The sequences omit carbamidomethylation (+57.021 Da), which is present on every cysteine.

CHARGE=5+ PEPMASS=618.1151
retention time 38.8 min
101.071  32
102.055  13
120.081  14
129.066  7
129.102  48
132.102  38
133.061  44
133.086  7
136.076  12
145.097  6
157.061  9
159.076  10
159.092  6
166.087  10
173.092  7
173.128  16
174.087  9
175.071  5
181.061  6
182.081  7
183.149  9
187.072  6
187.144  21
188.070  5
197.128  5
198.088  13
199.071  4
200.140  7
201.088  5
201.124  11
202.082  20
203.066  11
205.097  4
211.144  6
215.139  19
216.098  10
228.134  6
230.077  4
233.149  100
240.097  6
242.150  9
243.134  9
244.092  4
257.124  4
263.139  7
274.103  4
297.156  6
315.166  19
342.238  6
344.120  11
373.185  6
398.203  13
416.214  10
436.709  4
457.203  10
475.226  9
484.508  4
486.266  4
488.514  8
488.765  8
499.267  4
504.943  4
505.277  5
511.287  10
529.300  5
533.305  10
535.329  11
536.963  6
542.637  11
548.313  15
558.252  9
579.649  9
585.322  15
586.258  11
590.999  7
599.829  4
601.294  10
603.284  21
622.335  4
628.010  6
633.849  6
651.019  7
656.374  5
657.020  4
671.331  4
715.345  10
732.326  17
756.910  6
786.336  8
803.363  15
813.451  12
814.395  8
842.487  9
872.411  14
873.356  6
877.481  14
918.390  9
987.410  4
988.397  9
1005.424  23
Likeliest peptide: RSEIDNVKKQISNLQQSISDAEQRGEN
Chance of being right: 0.99
PTMs: none
Formula: C125H212N42O49
Precursor error: +0.1 ppm
Share of listed intensity explained: 33%
Backbone bonds with an ion: 17 of 26
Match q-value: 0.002
Protein match: Keratin, type II cytoskeletal 1 (KRT1, P04264)
Protein's organism: Homo sapiens
Observed mass: 3085.539 Da
Specificity: one end was not made by the enzyme
Ions assigned:
| m/z | ion |
|---|---|
| 133.06 | y1 |
| 475.23 | y4 |
| 603.28 | y5 |
| 732.33 | y6 |
| 803.36 | y7 |
| 918.39 | y8 |
| 1005.42 | y9 |
| 373.19 | b3 |
| 486.27 | b4 |
| 601.29 | b5 |
| 599.83 | b10^2 |
| 656.37 | b11^2 |
| 756.91 | b13^2 |
| 504.94 | b13^3 |
| 813.45 | b14^2 |
| 542.64 | b14^3 |
| 877.48 | b15^2 |
| 585.32 | b15^3 |
| 628.01 | b16^3 |
| 657.02 | b17^3 |
| 244.09 | y2-H2O |
| 586.26 | y5-NH3 |
| 786.34 | y7-NH3 |
| 987.41 | y9-H2O |
| 988.40 | y9-NH3 |
| 274.10 | int(SDA) |
| 297.16 | int(ISN-H2O) |
| 315.17 | int(ISN) |
| 416.21 | int(QSIS) |
| 101.07 | immonium Q |
| 102.06 | immonium E |
| 505.28 | b13^3 isotope |

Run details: Sample source (organism): Macrostomum lignano. Recorded for this sample: strain: DV1; material: adhesive footprints. For digestion, chymotrypsin was used. These are HCD spectra acquired on Q Exactive.